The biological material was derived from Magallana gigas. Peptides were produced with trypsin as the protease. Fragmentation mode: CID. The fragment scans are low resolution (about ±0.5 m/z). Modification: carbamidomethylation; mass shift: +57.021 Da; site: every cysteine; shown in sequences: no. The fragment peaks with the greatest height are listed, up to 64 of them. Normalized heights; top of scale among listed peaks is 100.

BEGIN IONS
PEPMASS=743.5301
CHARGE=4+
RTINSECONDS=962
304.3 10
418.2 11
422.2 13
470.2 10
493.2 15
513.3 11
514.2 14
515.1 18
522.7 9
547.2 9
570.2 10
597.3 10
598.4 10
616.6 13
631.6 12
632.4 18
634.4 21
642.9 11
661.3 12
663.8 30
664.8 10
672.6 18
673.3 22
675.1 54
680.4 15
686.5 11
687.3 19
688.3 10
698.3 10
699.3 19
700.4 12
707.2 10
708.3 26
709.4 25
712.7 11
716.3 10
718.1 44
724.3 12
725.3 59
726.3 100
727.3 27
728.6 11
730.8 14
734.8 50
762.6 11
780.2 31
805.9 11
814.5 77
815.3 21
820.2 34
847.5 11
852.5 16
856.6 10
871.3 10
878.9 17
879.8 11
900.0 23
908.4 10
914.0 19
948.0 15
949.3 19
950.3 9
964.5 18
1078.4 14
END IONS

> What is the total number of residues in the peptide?
26 amino acid residues.

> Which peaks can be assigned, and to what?
418.2,y4+
547.2,y5+
634.4,y6+
820.2,y8+
949.3,y9+
1078.4,y10+
856.6,y15++
900.0,y16++
964.5,y17++
515.1,b4+
687.3,b6+
522.7,b9++
699.3,b12++
814.5,b14++
878.9,b15++
675.1,b17+++
718.1,b18+++
780.2,b20+++
688.3,b6+ isotope
950.3,y9+ isotope

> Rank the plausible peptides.
RQDDGDNNEESHDDEHEEGESEGEGR, secure, 99%

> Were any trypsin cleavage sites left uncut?
The missed-cleavage count is 1, with no cut after R1.

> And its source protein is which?
Methenyltetrahydrofolate synthase domain-containing protein (A0A8W8N6N5), residues 357 to 382 (not unique: other genes encoding it, 5).

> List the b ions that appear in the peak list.
b4, b6, b9, b12, b14, b15, b17, b18 and b20.

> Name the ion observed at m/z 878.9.
At m/z 878.9: b15++, corresponding to the first 15 residues (RQDDGDNNEESHDDE), charge 2+.